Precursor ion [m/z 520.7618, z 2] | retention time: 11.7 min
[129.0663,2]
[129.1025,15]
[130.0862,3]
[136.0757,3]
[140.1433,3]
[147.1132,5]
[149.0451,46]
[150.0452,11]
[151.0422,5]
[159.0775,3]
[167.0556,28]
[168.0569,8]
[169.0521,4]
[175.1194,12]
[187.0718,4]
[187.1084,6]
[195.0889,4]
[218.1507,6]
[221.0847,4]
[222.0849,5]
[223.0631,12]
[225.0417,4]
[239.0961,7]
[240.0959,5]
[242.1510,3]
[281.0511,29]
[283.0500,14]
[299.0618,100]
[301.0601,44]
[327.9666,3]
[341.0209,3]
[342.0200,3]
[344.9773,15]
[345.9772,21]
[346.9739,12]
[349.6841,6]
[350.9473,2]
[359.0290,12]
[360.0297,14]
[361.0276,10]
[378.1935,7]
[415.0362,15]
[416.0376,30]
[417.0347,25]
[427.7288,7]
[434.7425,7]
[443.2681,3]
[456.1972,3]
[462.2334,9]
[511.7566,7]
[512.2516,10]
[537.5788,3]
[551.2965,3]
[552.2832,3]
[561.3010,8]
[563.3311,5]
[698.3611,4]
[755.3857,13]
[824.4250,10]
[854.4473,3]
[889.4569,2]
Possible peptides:
- GEVGHVSAER | very likely
Formula: C42H69N15O16
Calculated monoisotopic mass: 1039.5047 Da
Mass error: +4.2 ppm
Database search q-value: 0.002
Neutral mass: 1039.509 Da
Residues the ladder does not order: G1-E2, S7-E9
Labelled peaks:
a2: 159.0775
y1: 175.1194
b2: 187.0718
y6 2+: 349.6841
y7 2+: 378.1935
y8 2+: 427.7288
y4: 462.2334
precursor-H2O 2+: 511.7566
precursor-NH3 2+: 512.2516
y5: 561.3010
y6: 698.3611
y7: 755.3857
y8: 854.4473

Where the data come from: The peptides come from proteins digested with trypsin. MS2 spectra: HCD, acquired on LTQ Orbitrap Elite.